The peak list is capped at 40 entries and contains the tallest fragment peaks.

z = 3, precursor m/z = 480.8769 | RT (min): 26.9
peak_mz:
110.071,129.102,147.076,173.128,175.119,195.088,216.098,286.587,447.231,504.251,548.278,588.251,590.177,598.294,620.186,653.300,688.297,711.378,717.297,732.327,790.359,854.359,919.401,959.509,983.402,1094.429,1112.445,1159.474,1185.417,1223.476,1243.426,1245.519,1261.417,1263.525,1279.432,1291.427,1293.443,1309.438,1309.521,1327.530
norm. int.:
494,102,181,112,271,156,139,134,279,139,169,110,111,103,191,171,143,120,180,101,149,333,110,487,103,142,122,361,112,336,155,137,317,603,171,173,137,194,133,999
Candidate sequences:
* LSQEEHEEM[+15.9949]HR (prob. 99%)
Molecular formula: C57H89N19O23S
Explained intensity: 43%
Cleavages seen: 7 of 10
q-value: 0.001
Precursor neutral mass: 1439.609 Da
Labelled peaks: 110.071 imm(H) | 173.128 a2 | 175.119 y1 | 588.251 y4 | 653.300 y5-CH4SO | 717.297 y5 | 790.359 y6-CH4SO | 854.359 y6 | 919.401 y7-CH4SO | 983.402 y7 | 1094.429 y8-H2O | 1112.445 y8 | 1223.476 y9-NH3 | 1309.521 y10-H2O | 1327.530 y10

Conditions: Peptides were produced with trypsin as the protease. Data acquired on Orbitrap Exploris 480.